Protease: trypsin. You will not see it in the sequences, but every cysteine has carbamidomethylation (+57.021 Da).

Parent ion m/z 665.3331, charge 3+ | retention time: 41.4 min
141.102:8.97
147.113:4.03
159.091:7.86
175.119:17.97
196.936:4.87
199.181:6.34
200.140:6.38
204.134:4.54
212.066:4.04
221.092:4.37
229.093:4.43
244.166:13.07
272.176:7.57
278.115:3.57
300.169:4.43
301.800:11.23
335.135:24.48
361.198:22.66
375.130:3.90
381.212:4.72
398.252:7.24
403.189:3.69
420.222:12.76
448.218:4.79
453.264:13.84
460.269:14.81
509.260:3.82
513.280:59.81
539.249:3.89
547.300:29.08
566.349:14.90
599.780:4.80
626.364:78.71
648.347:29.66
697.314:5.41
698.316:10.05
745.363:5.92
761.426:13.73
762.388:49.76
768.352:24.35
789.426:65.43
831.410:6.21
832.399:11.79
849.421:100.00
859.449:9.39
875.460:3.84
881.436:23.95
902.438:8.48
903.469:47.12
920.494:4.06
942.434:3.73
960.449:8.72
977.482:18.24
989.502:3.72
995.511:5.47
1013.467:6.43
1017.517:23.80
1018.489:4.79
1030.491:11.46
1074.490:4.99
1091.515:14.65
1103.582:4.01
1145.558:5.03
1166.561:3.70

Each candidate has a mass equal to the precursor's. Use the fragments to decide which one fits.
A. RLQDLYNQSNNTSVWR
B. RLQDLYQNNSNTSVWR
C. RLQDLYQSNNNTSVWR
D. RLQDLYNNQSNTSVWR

D

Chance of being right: 99%
Explained peaks: 159.091 = imm(W), 175.119 = y1, 229.093 = internal-NN, 278.115 = internal-YN, 361.198 = y2, 398.252 = b3, 460.269 = y3, 509.260 = b8++, 513.280 = b4, 547.300 = y4, 626.364 = b5, 648.347 = y5, 745.363 = y6-NH3, 761.426 = a6, 762.388 = y6, 789.426 = b6, 831.410 = y7-H2O, 832.399 = y7-NH3, 849.421 = y7, 903.469 = b7, 960.449 = y8-NH3, 977.482 = y8, 1017.517 = b8, 1074.490 = y9-NH3, 1091.515 = y9, 1145.558 = b9
Probable co-eluting peptide: YGNILASAGYDGK/2 at m/z 664.82, with 147.113 = y1, 204.134 = y2, 221.092 = b2, 335.135 = b3, 448.218 = b4, 539.249 = y5, 697.314 = y7, 768.352 = y8, 881.436 = y9